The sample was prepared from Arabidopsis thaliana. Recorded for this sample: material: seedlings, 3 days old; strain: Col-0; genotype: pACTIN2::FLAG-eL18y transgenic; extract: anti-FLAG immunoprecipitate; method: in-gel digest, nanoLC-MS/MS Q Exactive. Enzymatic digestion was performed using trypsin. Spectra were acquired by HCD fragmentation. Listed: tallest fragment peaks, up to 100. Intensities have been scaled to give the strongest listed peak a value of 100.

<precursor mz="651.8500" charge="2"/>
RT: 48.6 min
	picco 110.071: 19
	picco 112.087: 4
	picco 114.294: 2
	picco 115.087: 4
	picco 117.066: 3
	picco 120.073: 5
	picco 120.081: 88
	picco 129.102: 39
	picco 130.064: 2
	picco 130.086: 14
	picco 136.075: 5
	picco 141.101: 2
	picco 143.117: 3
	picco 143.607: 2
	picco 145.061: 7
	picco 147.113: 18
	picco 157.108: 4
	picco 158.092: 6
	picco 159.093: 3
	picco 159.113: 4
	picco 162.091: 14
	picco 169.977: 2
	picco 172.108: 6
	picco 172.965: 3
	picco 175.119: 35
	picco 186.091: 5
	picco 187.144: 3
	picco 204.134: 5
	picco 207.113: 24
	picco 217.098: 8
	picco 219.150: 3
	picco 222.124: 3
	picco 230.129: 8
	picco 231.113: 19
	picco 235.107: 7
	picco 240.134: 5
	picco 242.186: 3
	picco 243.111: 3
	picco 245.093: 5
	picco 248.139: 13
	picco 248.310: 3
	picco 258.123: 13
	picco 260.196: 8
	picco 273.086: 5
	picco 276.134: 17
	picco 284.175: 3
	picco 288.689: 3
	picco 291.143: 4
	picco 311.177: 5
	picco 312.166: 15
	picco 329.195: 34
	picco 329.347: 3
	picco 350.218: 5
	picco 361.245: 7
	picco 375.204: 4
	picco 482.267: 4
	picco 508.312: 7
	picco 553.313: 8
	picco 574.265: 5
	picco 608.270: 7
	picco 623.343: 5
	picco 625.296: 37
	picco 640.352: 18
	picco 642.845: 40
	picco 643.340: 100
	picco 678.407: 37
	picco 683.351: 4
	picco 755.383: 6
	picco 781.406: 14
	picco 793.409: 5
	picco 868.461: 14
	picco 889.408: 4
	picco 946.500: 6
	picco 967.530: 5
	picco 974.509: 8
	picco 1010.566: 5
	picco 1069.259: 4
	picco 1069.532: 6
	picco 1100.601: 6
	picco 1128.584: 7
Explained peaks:
y1 175.119
y3 329.195
y6 678.407
b2 276.134
b3 375.204
b5 625.296
b8 974.509
b10 1128.584
y1-H2O 157.108
y1-NH3 158.092
y3-NH3 312.166
b2-H2O 258.123
b5-NH3 608.270
a2 248.139
p-H2O²⁺ 642.845
p-NH3²⁺ 643.340
int(VLH) 350.218
immonium H 110.071
immonium R-NH3 112.087
immonium F 120.081
Peptide call: QFVIDVLHPGR with a sodium ion in place of a proton (+21.982 Da); the site is not settled
Chance of being right: 0.90
Lower-ranked matches: none close
Neutral mass: 1301.685 Da